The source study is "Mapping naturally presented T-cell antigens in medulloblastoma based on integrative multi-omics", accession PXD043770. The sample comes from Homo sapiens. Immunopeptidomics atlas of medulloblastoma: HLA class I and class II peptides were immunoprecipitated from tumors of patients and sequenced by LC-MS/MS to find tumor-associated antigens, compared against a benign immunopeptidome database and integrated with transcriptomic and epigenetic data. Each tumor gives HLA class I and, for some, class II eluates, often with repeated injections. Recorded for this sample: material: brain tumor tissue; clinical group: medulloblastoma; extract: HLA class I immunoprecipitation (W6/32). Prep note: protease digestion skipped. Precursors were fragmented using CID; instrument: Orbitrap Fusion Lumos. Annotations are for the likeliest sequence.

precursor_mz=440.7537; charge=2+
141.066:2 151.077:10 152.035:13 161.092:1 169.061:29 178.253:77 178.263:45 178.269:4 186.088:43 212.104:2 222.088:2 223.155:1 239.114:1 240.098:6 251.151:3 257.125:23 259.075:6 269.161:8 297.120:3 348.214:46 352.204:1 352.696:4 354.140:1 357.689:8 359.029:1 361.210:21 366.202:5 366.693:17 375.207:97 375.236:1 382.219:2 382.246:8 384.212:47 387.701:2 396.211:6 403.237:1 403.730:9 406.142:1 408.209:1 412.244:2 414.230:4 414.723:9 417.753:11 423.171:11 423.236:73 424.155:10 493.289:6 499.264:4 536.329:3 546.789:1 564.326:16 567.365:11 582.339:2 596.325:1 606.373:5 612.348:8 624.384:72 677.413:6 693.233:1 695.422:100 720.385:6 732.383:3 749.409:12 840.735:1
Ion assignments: 269.16: y2; 382.25: y3; 567.37: y5; 624.38: y6; 695.42: y7; 348.21: y7++; 412.24: y8++; 186.09: b2; 257.13: b3; 499.26: b6; 612.35: b7; 749.41: b8; 375.21: b8++; 251.15: y2-H2O; 403.73: y8-NH3++; 169.06: b2-NH3; 239.11: b3-H2O; 240.10: b3-NH3; 297.12: b4-NH3; 354.14: b5-NH3; 732.38: b8-NH3; 366.20: b8-H2O++; 366.69: b8-NH3++
Sequence: GQAGGKLHI (firm)
Calculated mass: 879.4926 Da
Precursor error: +0.2 ppm
Intensity explained: 55%
Bonds covered: 7 of 8
Protein: Clathrin heavy chain 1 (CLTC, Q00610)
Measured neutral mass: 879.493 Da